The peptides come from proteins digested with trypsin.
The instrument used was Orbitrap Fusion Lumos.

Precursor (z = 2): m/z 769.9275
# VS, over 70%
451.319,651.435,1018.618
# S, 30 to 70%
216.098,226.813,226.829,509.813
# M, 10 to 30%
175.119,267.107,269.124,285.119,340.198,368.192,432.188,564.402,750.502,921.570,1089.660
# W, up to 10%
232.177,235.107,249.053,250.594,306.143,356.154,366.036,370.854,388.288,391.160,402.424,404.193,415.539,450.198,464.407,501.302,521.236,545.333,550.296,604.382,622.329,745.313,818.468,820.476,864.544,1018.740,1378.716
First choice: NTSFAPGNVSIK(tmtpro) 0.99
Formula: C62[13C]7H112N16[15N]2O21
Theoretical neutral mass: 1537.8425 Da
Intensity explained: 70%
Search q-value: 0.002
Neutral mass: 1537.840 Da
Order taken from the database: N1-T2, S3-F4
Assignments:
y1 451.319
y2 564.402
y3 651.435
y4 750.502
y5 864.544
y6 921.570
y7 1018.618
y7²⁺ 509.813
y8 1089.660
y8²⁺ 545.333
b2 216.098
b4 450.198
b5 521.236
y7-NH3²⁺ 501.302
b3-H2O 285.119
b4-H2O 432.188
int(SF) 235.107
int(PGN) 269.124
int(SFA) 306.143
int(PGNV) 368.192